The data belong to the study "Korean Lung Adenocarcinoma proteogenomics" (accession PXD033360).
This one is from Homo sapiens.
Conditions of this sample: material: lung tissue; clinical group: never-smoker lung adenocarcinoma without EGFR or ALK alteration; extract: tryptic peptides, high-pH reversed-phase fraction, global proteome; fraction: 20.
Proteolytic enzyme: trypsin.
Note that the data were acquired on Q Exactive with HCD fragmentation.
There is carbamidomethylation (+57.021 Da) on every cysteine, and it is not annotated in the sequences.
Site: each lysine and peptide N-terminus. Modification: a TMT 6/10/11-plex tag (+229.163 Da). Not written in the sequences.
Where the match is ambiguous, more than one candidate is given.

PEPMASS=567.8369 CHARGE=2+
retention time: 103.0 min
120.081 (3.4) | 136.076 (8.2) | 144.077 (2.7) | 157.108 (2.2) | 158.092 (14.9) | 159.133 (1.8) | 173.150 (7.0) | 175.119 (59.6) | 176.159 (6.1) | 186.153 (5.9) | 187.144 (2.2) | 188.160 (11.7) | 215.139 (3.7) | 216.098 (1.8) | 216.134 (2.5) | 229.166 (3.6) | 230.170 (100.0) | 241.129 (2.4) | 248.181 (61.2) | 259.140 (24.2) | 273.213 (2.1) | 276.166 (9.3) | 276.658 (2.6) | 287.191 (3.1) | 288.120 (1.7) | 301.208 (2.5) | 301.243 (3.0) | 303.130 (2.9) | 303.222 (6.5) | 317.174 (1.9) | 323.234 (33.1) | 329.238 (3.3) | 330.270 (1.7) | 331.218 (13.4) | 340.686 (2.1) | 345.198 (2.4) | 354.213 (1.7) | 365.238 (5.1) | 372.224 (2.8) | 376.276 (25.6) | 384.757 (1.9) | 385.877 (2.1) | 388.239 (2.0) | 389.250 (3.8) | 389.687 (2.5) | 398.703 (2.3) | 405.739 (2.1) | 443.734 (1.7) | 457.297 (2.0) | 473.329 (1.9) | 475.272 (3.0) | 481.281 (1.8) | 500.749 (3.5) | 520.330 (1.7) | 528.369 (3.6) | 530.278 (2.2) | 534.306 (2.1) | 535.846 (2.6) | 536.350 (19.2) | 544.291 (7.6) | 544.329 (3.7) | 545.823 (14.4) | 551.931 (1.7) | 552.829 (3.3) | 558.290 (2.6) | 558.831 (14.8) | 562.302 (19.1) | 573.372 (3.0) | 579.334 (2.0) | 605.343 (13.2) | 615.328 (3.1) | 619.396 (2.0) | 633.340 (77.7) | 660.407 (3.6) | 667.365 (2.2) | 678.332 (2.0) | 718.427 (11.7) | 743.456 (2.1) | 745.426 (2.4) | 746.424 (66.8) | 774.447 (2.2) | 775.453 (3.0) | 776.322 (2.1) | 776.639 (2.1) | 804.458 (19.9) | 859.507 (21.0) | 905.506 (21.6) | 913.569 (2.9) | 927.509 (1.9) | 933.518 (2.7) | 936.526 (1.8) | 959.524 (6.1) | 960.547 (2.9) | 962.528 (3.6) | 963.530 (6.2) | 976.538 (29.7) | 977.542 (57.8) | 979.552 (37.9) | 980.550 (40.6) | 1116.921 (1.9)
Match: TGSSALLTR - 0.99
Monoisotopic mass: 1133.6607 Da; Share of listed intensity explained: 49%; Bonds covered: 8 of 8; Protein match: Trifunctional enzyme subunit alpha, mitochondrial (HADHA, P40939); Species: Homo sapiens; Measured neutral mass: 1133.659 Da; Residues the ladder does not order: none
Fragment annotation:
175.119 y1 +R
276.166 y2 +T
389.250 y3 +L
573.372 y5 +AL
287.191 y5++
660.407 y6 +S
804.458 y8 +GS
331.218 b1 +T
388.239 b2 +G
475.272 b3 +S
562.302 b4 +S
633.340 b5 +A
746.424 b6 +L
859.507 b7 +L
960.547 b8 +T
157.108 y1-H2O
158.092 y1-NH3
259.140 y2-NH3
372.224 y3-NH3
544.291 b4-H2O
615.328 b5-H2O
303.222 a1
534.306 a4
605.343 a5
718.427 a6
558.831 precursor-H2O++
303.130 int(GSSA)
230.170 whole tag